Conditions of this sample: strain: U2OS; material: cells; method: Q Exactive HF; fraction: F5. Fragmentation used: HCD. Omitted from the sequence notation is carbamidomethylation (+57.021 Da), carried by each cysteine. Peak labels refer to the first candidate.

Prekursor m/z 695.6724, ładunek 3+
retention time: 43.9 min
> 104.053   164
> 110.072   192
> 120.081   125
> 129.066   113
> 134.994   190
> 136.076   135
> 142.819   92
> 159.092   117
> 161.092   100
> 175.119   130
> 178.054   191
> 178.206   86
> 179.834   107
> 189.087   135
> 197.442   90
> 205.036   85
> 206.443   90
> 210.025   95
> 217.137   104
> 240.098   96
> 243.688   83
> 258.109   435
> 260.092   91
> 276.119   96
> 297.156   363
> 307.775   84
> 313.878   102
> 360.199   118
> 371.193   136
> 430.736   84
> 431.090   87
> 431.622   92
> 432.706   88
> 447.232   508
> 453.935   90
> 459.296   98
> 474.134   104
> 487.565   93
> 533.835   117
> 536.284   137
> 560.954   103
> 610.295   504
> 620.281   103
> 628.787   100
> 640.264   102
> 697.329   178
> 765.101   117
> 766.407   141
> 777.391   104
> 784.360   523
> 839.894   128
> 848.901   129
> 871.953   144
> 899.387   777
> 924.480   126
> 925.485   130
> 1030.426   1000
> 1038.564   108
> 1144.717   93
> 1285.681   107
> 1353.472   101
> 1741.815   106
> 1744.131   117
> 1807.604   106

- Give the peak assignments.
  175.119 y1, 360.199 y3, 447.232 y4, 610.295 y5, 697.329 y6, 784.360 y7, 899.387 y8, 1030.426 y9, 848.901 y16++, 189.087 b2, 276.119 b3, 839.894 y16-H2O++, 258.109 b3-H2O, 371.193 b4-H2O, 766.407 b8-H2O, 924.480 b10-H2O, 161.092 a2, 297.156 internal PAQ, 104.053 Imm-M, 136.076 Imm-Y, 925.485 b10-H2O 13C

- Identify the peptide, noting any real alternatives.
  #1 TSSLPAQVGTIMDSSYSANR - near certain

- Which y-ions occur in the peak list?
  y1, y3, y4, y5, y6, y7, y8, y9 and y16.

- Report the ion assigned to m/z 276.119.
  You are looking at b3 at m/z 276.119, which corresponds to the first 3 residues (TSS), charge 1+.